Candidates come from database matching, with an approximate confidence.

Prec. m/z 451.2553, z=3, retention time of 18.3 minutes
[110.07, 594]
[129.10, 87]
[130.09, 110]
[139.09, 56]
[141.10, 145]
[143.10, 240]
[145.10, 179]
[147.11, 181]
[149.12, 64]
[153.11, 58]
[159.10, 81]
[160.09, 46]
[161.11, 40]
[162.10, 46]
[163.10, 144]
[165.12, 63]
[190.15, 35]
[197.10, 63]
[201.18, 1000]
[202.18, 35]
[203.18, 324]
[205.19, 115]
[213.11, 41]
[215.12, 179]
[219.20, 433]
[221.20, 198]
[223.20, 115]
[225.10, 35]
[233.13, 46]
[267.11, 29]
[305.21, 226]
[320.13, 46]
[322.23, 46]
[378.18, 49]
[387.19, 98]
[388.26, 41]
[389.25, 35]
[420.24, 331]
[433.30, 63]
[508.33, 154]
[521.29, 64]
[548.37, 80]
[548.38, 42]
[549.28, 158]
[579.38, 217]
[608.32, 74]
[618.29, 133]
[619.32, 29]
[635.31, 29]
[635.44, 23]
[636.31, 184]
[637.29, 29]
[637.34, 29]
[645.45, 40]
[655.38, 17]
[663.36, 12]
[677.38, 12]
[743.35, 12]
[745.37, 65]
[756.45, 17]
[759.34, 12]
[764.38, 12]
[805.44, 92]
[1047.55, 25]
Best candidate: (+304.21)-DESHAGK(+304.21)
Reliability: 95%
Modified residues: an iTRAQ 8-plex tag on the N-terminus and an iTRAQ 8-plex tag on K7
Chemical formula: C43[13C]14H94N16[15N]2O19
Monoisotopic mass: 1350.7353 Da
Precursor mass error: +6.5 ppm
Matched intensity: 23%
Backbone bonds with an ion: 5 of 6
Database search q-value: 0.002
Order not shown by the fragments: G6-K7
Matched peaks: 110.07 -> imm(H) | 420.24 -> b1 | 636.31 -> b3 | 549.28 -> b2 | 508.33 -> y2 | 618.29 -> b3-H2O | 387.19 -> b4++ | 378.18 -> b4-H2O++

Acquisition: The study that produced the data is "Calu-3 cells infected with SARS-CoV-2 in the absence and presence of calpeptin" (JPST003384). The sample originates from Homo sapiens. Experimental condition: strain: Calu-3; material: cells. Digestion protease: trypsin. The measurements were made on TripleTOF 5600.